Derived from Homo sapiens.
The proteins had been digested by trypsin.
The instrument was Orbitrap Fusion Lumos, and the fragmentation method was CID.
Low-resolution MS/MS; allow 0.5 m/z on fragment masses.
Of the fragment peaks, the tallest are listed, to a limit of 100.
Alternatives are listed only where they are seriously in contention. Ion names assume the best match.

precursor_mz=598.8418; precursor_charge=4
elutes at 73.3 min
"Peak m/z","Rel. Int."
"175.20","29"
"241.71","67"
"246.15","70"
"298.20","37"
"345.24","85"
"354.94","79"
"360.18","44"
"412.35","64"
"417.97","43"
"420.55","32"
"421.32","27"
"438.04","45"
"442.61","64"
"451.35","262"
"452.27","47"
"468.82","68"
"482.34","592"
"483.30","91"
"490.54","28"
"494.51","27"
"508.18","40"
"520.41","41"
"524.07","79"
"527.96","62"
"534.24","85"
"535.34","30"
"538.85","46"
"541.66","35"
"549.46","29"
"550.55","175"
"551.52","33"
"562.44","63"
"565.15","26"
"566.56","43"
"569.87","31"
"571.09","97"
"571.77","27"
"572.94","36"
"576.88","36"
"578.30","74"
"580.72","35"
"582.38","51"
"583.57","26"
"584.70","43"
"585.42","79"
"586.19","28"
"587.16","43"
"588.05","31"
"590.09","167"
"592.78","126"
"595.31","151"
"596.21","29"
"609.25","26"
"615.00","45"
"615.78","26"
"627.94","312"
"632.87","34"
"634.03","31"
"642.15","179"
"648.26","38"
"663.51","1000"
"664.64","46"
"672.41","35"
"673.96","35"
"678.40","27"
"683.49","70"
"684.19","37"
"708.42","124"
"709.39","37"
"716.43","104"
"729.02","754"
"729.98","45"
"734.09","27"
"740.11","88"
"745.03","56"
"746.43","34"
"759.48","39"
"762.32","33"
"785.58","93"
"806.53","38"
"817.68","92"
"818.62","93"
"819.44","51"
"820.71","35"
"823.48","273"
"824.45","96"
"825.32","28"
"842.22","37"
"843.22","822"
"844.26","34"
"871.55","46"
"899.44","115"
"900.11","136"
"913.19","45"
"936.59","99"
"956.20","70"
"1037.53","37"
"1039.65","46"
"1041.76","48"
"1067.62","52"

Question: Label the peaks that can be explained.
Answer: y1 +R 175.20, y2 +A 246.15, y3 +V 345.24, y4 +H 482.34, y5 +L 595.31, y6 +L 708.42, y7 +D 823.48, y8 +L 936.59, y9 +M 1067.62, y9^2 534.24, y10^2 +A 569.87, b9^2 627.94, b10^2 +A 663.51, b11^2 +M 729.02, b12^2 +L 785.58, b13^2 +D 843.22, b14^2 +L 899.44, b17^3 +LHV 716.43, b18^3 +A 740.11, b7-NH3 1037.53, y4+i 483.30, y5+i 596.21, y6+i 709.39, y7+i 824.45

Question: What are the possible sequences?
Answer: (tmtpro)-PRPSQPSSLAMLDLLHVAR, 0.99

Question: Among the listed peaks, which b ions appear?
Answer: b9, b10, b11, b12, b13, b14, b17 and b18.